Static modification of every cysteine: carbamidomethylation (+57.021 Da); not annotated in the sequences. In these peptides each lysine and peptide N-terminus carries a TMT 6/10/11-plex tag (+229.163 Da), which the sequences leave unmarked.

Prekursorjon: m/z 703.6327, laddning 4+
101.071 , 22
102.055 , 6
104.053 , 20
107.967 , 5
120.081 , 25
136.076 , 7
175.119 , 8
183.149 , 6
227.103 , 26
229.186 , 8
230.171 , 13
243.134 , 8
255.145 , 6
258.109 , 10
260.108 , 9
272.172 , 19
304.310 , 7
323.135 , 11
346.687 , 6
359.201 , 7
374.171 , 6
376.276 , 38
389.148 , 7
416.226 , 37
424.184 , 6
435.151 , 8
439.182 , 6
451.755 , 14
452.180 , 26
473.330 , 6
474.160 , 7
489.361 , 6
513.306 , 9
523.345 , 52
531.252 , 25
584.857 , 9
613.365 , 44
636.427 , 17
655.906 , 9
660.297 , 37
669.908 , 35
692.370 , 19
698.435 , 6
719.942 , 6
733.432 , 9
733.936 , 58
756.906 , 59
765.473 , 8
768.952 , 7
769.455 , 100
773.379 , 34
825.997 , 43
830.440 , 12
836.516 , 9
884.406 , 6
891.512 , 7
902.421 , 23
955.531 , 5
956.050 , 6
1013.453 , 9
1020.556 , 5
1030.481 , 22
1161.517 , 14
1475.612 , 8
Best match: LKD[Dehydrated]LEEGIQALMQELEDGSPR
Estimated confidence: speculative, 35%
Also possible: LKDLEE[Dehydrated]GIQALMQELEDGSPR (speculative, 25%); LKDLE[Dehydrated]EGIQALMQELEDGSPR (speculative, 25%)
The fragments leave the site open.
Source protein: Somatotropin (Gh1, P01244)
Taxon: Rattus norvegicus
Identified fragments (top candidate):
imm. Q	101.071
imm. E	102.055
imm. M	104.053
y1	175.119
tag ion	230.171
internal LE	243.134
y2-NH3	255.145
internal QE	258.109
internal MQ	260.108
y2	272.172
y3	359.201
internal MQE	389.148
y4	416.226
y5	531.252
b6 2+	584.857
b7 2+	613.365
y6	660.297
b8 2+	669.908
b9 2+	733.936
b10 2+	769.455
y7	773.379
b11 2+	825.997
y8-H2O	884.406
b12 2+	891.512
y8	902.421
y9-NH3	1013.453
y9	1030.481
y10	1161.517

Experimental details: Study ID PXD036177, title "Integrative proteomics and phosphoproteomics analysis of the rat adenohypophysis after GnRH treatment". The sample analysed here came from Rattus norvegicus. Conditions of this sample: material: adenohypophysis; multiplexed conditions: negative control and GnRH (gonadorelin) treated. Digestion enzyme: trypsin. Fragmentation: HCD; instrument: Q Exactive HF.